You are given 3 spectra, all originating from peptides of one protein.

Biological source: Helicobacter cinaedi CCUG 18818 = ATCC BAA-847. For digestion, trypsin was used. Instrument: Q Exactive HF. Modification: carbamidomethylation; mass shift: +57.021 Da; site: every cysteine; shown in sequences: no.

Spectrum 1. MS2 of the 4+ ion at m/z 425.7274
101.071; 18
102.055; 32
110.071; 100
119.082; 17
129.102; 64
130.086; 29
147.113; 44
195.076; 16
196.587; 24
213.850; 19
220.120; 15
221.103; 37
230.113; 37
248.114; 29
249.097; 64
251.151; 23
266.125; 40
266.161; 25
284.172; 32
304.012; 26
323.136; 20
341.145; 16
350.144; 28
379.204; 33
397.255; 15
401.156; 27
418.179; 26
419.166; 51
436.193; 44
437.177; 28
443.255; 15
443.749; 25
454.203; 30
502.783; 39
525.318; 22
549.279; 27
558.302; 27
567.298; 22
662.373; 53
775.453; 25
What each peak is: y1 +K 147.113 | y2 +H 284.172 | y3 +L 397.255 | y4 +Q 525.318 | y5 +H 662.373 | y6 +I 775.453 | y8++ +TQ 502.783 | b2 +QH 266.125 | b4 +TS 454.203 | y1-H2O 129.102 | y1-NH3 130.086 | y2-H2O 266.161 | y7-NH3++ 443.749 | y9-H2O++ 558.302 | b2-H2O 248.114 | b2-NH3 249.097 | b3-NH3 350.144 | b4-H2O 436.193 | b4-NH3 437.177 | b5-H2O 549.279 | a1 101.071 | prec+++ 567.298 | int. TQ 230.113 | int. IH 251.151 | imm E 102.055 | imm H 110.071
Peptide: QHTSLETQIHQLHK - very strong

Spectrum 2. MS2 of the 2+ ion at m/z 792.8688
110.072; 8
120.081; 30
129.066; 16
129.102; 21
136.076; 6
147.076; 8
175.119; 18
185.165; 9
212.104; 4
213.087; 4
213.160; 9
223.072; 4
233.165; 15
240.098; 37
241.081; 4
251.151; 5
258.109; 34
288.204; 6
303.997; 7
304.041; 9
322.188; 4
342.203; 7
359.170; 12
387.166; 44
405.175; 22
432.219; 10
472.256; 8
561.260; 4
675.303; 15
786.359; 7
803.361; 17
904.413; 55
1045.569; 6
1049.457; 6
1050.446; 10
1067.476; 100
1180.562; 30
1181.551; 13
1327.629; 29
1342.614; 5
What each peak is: y1 +R 175.119 | y3 +QE 432.219 | y4 +E 561.260 | y5 +N 675.303 | y6 +Q 803.361 | y7 +T 904.413 | y8 +Y 1067.476 | y9 +I 1180.562 | y10 +F 1327.629 | b2 +EQ 258.109 | b3 +F 405.175 | y8-H2O 1049.457 | y8-NH3 1050.446 | b2-H2O 240.098 | b2-NH3 241.081 | b3-H2O 387.166 | imm F 120.081 | imm Y 136.076
Peptide: EQFIYTQNEQER - very strong

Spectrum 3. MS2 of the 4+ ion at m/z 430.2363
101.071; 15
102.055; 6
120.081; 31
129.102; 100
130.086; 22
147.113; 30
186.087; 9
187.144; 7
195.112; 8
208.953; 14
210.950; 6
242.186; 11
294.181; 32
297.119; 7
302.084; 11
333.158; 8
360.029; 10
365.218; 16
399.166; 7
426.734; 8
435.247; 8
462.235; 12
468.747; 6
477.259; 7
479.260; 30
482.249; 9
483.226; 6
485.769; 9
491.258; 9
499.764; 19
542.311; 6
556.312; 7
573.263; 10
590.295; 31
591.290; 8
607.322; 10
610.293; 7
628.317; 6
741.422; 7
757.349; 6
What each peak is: y1 +K 147.113 | y2 +F 294.181 | y3 +A 365.218 | y4 +N 479.260 | y5 +Q 607.322 | b2 +LK 242.186 | b6 741.422 | b7++ +Q 435.247 | b8++ +E 499.764 | b9++ +L 556.312 | y1-H2O 129.102 | y1-NH3 130.086 | y4-NH3 462.235 | y5-NH3 590.295 | b7-NH3++ 426.734 | b8-NH3++ 491.258 | int. NA 186.087 | int. NAF 333.158 | imm Q 101.071 | imm E 102.055 | imm F 120.081
Peptide: LKEQNKQELQNAFK - very strong

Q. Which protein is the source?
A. RmuC domain protein (HCBAA847_1154, A0AAI8MMS1).

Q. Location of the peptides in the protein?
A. EQFIYTQNEQER (96-107), LKEQNKQELQNAFK (108-121), QHTSLETQIHQLHK (167-180).

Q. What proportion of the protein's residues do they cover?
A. 9% of the protein: 40 of 447 residues.